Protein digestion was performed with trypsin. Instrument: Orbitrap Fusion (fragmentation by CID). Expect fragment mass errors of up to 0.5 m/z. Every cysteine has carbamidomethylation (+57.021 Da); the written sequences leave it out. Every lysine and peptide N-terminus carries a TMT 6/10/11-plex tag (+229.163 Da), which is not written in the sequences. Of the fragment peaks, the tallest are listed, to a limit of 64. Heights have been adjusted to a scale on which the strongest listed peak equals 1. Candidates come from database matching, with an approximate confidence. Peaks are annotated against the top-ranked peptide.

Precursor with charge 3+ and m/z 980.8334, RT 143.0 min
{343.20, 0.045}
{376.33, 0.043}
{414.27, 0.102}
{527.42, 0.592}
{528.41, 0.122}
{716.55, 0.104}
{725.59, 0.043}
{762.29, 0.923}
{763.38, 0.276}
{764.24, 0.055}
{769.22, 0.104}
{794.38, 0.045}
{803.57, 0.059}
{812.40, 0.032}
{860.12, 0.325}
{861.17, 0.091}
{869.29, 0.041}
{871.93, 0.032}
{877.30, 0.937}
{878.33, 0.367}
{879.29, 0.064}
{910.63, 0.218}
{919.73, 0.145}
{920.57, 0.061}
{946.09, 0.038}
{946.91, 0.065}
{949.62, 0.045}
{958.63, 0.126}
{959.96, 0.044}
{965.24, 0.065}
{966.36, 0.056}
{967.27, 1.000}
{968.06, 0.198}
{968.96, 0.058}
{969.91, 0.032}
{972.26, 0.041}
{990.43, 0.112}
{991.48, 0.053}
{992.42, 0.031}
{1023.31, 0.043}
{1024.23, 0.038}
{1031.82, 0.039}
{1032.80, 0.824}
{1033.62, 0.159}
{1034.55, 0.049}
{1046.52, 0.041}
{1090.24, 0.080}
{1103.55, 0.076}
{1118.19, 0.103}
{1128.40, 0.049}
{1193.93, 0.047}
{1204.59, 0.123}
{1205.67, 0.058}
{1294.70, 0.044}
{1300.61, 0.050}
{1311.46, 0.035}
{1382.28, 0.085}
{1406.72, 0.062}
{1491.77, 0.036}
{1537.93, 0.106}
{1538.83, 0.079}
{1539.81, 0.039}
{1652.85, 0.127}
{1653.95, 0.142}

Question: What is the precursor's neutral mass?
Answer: By the relation M = (m/z − 1.00728) × 3, M is 2939.478 Da.

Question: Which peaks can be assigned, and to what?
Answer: 762.29 (y6) | 877.30 (y7 +D) | 990.43 (y8 +L) | 1103.55 (y9 +L) | 1204.59 (y10 +T) | 1491.77 (y13 +SSI) | 946.91 (y17^2) | 343.20 (b1 +L) | 414.27 (b2 +A) | 527.42 (b3 +L) | 725.59 (b12^2) | 769.22 (b13^2 +S) | 812.40 (b14^2 +S) | 1032.80 (b18^2) | 1090.24 (b19^2 +D) | 716.55 (b12-H2O^2) | 860.12 (b15-H2O^2) | 910.63 (b16-H2O^2) | 967.27 (b17-H2O^2) | 919.73 (b16^2 or b7) | 528.41 (b3 iso1) | 763.38 (y6 iso1) | 878.33 (y7 iso1) | 991.48 (y8 iso1) | 1205.67 (y10 iso1)

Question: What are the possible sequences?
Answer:
1. LALPPPTENSSLSSITLLDPGEHYC (very high)

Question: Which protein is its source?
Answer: Oncostatin-M-specific receptor subunit beta (OSMR, Q99650), residues 955 to 979.

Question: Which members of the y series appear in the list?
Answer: y6, y7, y8, y9, y10, y13 and y17.

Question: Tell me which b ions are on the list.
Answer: b1, b2, b3, b12, b13, b14, b18 and b19.